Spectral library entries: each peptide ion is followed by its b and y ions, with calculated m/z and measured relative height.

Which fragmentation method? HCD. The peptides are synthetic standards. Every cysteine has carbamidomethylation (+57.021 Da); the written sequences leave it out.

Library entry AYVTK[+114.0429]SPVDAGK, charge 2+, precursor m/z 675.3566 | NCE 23
147.113	50	y1+
204.134	150	y2+
235.108	470	b2+
275.171	160	y3+
334.176	230	b3+
390.198	150	y4+
435.224	150	b4+
458.248	60	y8++
508.772	609	y9++
558.306	999	y10++
586.320	270	y6+
639.838	100	y11++
673.352	799	y7+
677.362	350	b5+
764.394	150	b6+
915.489	340	y8+
960.515	120	b8+
1016.537	679	y9+
1075.542	120	b9+
1115.605	210	y10+
1146.579	80	b10+
1203.600	40	b11+

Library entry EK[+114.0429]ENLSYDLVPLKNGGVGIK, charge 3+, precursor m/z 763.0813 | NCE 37
147.113	140	y1+
260.197	30	y2+
317.218	80	y3+
372.188	90	b2+
386.737	40	y8++
416.287	30	y4+
443.279	30	y9++
473.308	50	y5+
491.806	280	y10++
501.230	70	b3+
530.330	140	y6+
541.340	20	y11++
547.243	20	b8++
644.373	320	y7+
653.320	30	b10++
728.357	50	b5+
736.927	20	y14++
772.468	270	y8+
815.389	50	b6+
885.552	140	y9+
982.604	999	y10+
1081.673	90	y11+
1093.480	80	b8+
1194.757	20	y12+
1206.564	20	b9+
1309.784	20	y13+
1472.847	20	y14+
1559.879	20	y15+

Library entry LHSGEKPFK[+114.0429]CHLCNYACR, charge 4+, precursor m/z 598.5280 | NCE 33
175.119	130	y1+
251.150	819	b2+
335.150	40	y2+
338.182	70	b3+
406.187	170	y3+
422.165	30	y6++
478.707	30	y7++
479.235	50	b11+++
524.246	60	b5+
547.237	50	y8++
569.250	170	y4+
580.590	240	y12+++
623.289	150	y13+++
627.252	50	y9++
649.819	70	b10++
683.293	390	y5+
685.310	120	y15+++
714.321	789	y16+++
718.349	90	b11++
748.321	210	y10++
760.007	100	y17+++
821.855	280	y11++
843.324	549	y6+
870.382	999	y12++
934.429	80	y13++
956.408	210	y7+
1027.461	40	y15++
1093.467	80	y8+
1253.497	60	y9+

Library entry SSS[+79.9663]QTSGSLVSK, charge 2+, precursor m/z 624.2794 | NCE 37
147.113	270	y1+
234.145	999	y2+
333.213	330	y3+
342.070	30	b3+
446.297	100	y4+
533.329	90	y5+
590.351	310	y6+
677.383	579	y7+
778.430	639	y8+
906.489	120	y9+

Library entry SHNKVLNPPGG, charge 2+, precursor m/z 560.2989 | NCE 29
225.098	190	b2+
230.114	250	y3+
327.166	999	y4+
441.209	30	y5+
445.746	150	b8++
467.236	30	b4+
494.272	60	b9++
566.305	40	b5+
679.389	90	b6+
793.432	320	b7+
890.484	80	b8+
895.500	70	y9+

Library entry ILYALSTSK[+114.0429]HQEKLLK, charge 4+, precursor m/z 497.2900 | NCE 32
147.113	160	y1+
227.175	280	b2+
260.197	160	y2+
373.281	90	y3+
390.239	60	b3+
442.589	20	y10+++
448.272	30	y7++
461.276	50	b4+
471.600	30	y11+++
501.376	70	y4+
509.295	50	y12+++
532.974	30	y13+++
569.341	70	y8++
576.321	20	b14+++
587.328	60	y14+++
612.857	210	y9++
630.419	40	y5+
663.380	320	y10++
706.896	999	y11++
758.477	70	y6+
763.438	839	y12++
798.957	749	y13++
807.436	20	b13++
880.489	120	y14++
895.536	90	y7+
1224.706	30	y9+

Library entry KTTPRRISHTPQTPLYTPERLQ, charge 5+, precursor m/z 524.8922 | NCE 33
147.076	40	y1+
321.682	509	y5++
372.206	70	y6++
393.563	20	b10+++
416.262	60	y3+
425.914	20	b11+++
468.600	170	b12+++
502.283	260	b13+++
534.634	200	b14+++
539.317	30	b9++
545.304	160	y4+
572.329	70	b15+++
589.841	80	b10++
626.683	20	b16+++
638.368	20	b11++
642.357	999	y5+
702.397	130	b12++
743.405	120	y6+
752.921	230	b13++
857.989	300	b15++
906.468	50	y7+
939.521	20	b16++

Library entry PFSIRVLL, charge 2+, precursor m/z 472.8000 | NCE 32
132.102	30	y1+
245.128	100	b2+
245.186	20	y2+
301.176	70	b5++
332.160	30	b3+
350.711	50	b6++
407.253	30	b7++
500.355	40	y4+
601.346	40	b5+
613.440	80	y5+
700.472	999	y6+
813.498	30	b7+
847.540	969	y7+

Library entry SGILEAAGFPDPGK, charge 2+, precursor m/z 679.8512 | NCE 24
147.113	30	y1+
204.134	40	y2+
258.145	649	b3+
301.187	769	y3+
371.229	250	b4+
416.214	40	y4+
430.219	20	y9++
500.271	250	b5+
513.267	649	y5+
551.282	150	y11++
571.309	250	b6+
607.824	20	y12++
642.346	290	b7+
660.335	240	y6+
699.367	120	b8+
717.357	999	y7+
788.394	719	y8+
846.436	280	b9+
859.431	929	y9+
988.473	749	y10+
1058.515	90	b11+
1101.557	360	y11+